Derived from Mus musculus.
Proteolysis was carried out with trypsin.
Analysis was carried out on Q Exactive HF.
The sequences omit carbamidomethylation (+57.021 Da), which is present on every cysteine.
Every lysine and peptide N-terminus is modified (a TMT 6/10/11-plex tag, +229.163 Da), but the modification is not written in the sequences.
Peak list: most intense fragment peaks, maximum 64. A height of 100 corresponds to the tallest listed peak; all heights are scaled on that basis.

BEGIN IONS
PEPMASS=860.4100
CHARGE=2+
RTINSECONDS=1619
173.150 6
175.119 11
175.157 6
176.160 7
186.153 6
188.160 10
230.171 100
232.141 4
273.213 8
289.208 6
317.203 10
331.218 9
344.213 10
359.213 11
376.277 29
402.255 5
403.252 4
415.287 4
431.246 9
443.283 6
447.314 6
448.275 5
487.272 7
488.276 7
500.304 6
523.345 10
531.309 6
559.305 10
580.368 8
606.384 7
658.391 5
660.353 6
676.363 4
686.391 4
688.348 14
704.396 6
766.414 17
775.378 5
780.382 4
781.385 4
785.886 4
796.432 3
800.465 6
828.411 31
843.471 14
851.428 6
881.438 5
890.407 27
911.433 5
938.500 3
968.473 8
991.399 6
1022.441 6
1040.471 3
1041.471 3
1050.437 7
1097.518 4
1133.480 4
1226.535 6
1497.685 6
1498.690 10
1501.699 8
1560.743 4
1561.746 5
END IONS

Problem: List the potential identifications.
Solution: SNQESDCM(ox)FK
Reliability: 99%

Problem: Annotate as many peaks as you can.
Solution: 230.171 [whole tag], 828.411 [prec-CH4SO(2+)], 376.277 [y1], 890.407 [b6], 766.414 [y4-CH4SO], 688.348 [b4], 523.345 [y2], 317.203 [b1], 559.305 [b3], 431.246 [b2], 968.473 [y6-CH4SO], 1050.437 [b7], 606.384 [y3-CH4SO], 289.208 [a1], 531.309 [a3], 1022.441 [a7], 660.353 [a4], 775.378 [b5], 881.438 [y5-CH4SO], 1097.518 [y7-CH4SO], 1133.480 [b8-CH4SO], 403.252 [a2]

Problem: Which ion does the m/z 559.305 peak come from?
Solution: m/z 559.305 is labelled b3, which refers to the first 3 residues (SNQ), charge 1+.

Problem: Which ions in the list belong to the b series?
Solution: b1, b2, b3, b4, b5, b6 and b7.

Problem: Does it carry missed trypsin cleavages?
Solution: Zero.

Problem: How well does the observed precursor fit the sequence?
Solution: Theoretical m/z 860.4078; mass error +2.6 ppm.